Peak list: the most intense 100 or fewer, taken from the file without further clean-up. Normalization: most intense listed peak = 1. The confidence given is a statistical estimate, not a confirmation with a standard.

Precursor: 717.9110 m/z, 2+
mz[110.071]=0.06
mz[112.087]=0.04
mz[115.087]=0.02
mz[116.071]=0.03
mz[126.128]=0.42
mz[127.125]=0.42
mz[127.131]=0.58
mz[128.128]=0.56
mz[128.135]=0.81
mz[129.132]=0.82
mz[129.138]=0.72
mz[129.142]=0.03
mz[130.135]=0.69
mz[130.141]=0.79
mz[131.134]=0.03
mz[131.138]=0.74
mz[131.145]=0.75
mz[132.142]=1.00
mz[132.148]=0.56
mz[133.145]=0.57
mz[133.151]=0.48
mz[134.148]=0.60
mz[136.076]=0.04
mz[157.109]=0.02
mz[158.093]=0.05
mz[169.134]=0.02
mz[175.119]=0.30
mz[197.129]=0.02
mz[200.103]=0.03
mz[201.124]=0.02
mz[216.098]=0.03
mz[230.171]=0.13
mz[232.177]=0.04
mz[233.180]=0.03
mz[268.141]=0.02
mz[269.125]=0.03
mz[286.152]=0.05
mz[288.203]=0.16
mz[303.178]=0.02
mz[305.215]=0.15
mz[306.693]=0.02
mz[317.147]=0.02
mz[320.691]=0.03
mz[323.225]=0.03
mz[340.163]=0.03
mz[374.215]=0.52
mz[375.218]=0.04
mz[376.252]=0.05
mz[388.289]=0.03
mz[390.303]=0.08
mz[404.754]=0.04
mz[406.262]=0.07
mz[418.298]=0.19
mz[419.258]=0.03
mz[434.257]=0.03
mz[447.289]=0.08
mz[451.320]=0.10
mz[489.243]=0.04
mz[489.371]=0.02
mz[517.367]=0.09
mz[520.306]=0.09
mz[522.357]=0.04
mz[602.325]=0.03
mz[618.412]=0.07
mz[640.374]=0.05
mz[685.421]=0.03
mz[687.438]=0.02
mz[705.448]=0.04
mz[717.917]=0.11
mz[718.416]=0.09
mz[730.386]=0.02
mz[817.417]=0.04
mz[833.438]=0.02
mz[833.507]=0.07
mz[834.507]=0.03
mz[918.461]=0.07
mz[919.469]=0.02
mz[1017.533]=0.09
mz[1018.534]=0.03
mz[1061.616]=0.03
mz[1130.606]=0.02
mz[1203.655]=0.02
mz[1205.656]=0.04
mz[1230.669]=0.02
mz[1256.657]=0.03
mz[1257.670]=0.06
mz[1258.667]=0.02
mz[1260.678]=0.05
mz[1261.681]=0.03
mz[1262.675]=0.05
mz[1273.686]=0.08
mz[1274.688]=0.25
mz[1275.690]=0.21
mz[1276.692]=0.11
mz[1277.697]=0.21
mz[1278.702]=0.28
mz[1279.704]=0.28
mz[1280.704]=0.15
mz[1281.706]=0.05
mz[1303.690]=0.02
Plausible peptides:
1) [+304.2071]-LVTSQIDAQR | 0.99
Formula: C55[13C]7H108N16[15N]2O20; Monoisotopic mass: 1433.8163 Da; Precursor mass error: -6.2 ppm; Protein match: THO complex subunit 4 (ALYREF, Q86V81); Protein positions: 180-189; Neutral mass: 1433.807 Da; Termini: one end was not made by the enzyme; Order not fixed by the main ion series: none
Peak annotations:
- 175.119: y1
- 303.178: y2
- 374.215: y3
- 489.243: y4
- 602.325: y5
- 730.386: y6
- 817.417: y7
- 918.461: y8
- 1017.533: y9
- 418.298: b1
- 517.367: b2
- 618.412: b3
- 705.448: b4
- 833.507: b5
- 1061.616: b7
- 157.109: y1-H2O
- 158.093: y1-NH3
- 286.152: y2-NH3
- 687.438: b4-H2O
- 390.303: a1
- 489.371: a2
- 717.917: p²⁺
- 317.147: int TSQ
- 112.087: imm(R-NH3)
- 305.215: whole tag
- 126.128: reporter
- 127.125: reporter
- 127.131: reporter
- 128.128: reporter
- 128.135: reporter
- 129.132: reporter
- 129.138: reporter
- 129.142: reporter
- 130.135: reporter
- 130.141: reporter
- 131.134: reporter
- 131.138: reporter
- 131.145: reporter
- 132.142: reporter
- 132.148: reporter
- 133.145: reporter
- 133.151: reporter
- 134.148: reporter
- 375.218: y3 isotope
- 718.416: p²⁺ isotope
- 834.507: b5 isotope
- 919.469: y8 isotope
- 1018.534: y9 isotope

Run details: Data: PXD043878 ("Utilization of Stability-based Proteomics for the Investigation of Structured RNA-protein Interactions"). Species sampled: Homo sapiens. Experimental condition: strain: LNCaP; material: nuclear lysate. Digestion protease: trypsin. Instrument used: Orbitrap Exploris 480. Fragmentation used: HCD.